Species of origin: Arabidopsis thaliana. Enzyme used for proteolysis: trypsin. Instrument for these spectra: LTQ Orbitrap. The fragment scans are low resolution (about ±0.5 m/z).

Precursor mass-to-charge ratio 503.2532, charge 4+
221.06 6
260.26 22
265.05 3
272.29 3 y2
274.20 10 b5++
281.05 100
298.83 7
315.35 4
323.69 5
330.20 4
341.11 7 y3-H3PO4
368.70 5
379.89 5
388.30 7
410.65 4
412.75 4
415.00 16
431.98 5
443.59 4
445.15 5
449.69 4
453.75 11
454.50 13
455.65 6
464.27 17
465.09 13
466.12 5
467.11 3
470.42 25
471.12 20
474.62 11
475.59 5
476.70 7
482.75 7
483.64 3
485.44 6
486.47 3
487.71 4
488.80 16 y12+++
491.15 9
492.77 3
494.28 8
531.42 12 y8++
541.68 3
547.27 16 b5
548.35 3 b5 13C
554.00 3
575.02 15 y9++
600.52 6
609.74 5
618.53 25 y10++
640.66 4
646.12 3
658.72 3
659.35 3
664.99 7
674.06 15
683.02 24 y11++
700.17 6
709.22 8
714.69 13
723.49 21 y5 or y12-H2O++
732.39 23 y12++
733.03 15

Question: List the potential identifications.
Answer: VHNPVVESSIQPQRS(+79.97)PR
Posterior probability: 0.95